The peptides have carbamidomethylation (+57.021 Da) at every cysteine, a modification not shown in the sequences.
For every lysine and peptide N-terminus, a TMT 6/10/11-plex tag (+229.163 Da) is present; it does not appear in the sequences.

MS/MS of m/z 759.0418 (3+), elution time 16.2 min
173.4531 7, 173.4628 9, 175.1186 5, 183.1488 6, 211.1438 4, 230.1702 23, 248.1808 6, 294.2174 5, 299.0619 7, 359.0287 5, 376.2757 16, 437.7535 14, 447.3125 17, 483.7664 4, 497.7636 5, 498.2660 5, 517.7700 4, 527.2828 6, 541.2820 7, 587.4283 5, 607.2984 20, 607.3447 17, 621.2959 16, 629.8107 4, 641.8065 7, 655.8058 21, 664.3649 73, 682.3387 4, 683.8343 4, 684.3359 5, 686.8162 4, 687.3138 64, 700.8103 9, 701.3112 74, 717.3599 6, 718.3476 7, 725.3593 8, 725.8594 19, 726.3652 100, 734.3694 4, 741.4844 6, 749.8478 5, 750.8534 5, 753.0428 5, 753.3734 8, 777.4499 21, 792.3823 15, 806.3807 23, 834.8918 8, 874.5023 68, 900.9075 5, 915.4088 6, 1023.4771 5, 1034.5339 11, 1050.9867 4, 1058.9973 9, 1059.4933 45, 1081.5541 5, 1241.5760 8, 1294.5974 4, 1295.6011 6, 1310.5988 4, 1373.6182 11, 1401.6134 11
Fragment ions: {"y1": 376.2757, "y2": 447.3125, "y3": 607.3447, "y4": 664.3649, "y5": 777.4499, "y6": 874.5023, "y6++": 437.7535, "y7": 1034.5339, "y7++": 517.7700, "b1": 587.4283, "b1++": 294.2174, "b4++": 497.7636, "b5": 1081.5541, "b5++": 541.2820, "b6": 1241.5760, "b6++": 621.2959, "b7": 1401.6134, "b7++": 701.3112, "b9++": 806.3807, "b10++": 834.8918, "a7": 1373.6182, "p-H2O+++": 753.0428, "p-NH3+++": 753.3734, "PL-CO internal": 183.1488, "PL internal": 211.1438, "whole tag": 230.1702, "b4++ iso1": 498.2660}
Sequences that fit: {"KSCCSCCPLGCAK": 0.99}
Theoretical neutral mass: 2274.1020 Da | Matched intensity: 51% | Backbone bonds with an ion: 10 of 12 | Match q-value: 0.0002 | Residues the ladder does not order: S2-C4

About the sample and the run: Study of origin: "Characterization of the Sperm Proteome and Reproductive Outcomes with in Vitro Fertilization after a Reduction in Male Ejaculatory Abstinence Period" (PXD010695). The sample derives from Homo sapiens. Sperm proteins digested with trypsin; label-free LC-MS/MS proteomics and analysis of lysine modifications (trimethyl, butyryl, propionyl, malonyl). Experimental condition: material: sperm from semen; clinical group: normal. Proteolytic enzyme: trypsin. Instrument used: Orbitrap Fusion. Fragmentation used: HCD.